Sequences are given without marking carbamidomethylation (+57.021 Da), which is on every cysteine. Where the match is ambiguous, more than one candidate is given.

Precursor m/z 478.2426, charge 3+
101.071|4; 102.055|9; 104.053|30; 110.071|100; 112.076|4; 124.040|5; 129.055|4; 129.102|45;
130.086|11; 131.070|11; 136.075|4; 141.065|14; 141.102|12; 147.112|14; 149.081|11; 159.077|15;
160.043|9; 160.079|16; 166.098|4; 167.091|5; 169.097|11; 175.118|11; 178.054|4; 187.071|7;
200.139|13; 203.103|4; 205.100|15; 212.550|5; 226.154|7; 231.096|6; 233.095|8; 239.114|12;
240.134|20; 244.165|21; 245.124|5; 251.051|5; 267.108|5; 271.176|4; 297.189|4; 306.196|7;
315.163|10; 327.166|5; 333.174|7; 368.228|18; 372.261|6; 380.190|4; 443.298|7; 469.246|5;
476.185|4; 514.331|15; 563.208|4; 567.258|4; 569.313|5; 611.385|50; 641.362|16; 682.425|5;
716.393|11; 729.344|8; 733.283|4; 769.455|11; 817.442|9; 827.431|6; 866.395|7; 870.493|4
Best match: MTENSTSAPAAKPK
ID confidence: 0.99
PTMs: none
Molecular formula: C59H101N17O22S
Calculated monoisotopic mass: 1431.7028 Da
Backbone bonds with an ion: 11 of 13
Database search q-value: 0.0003
Protein match: Histone H1.0 (H1-0, P07305)
Position in protein: 1-14
Species: Homo sapiens
Annotation: E immonium at 102.06; M immonium at 104.05; y1-H2O at 129.10; y1-NH3 at 130.09; y1 at 147.11; a2 at 205.10; y2-H2O at 226.15; b2 at 233.10; internal APA at 240.13; y2 at 244.17; internal AAK at 271.18; internal AKP at 297.19; y6++ at 306.20; internal SAPA at 327.17; internal PAAK at 368.23; y3 at 372.26; y4 at 443.30; b4 at 476.19; y5 at 514.33; b5 at 563.21; y6 at 611.39; y7 at 682.43; b7-H2O at 733.28; y8 at 769.46; y9 at 870.49

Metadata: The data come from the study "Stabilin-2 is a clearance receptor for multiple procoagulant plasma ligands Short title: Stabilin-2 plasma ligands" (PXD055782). Sample from Homo sapiens. The sample: material: cultured cells incubated with human plasma; treatment: human plasma and biotin (TurboID proximity labeling); extract: streptavidin pull-down of biotinylated proteins. Cleaved with trypsin. The instrument was Q Exactive, and the fragmentation method was HCD.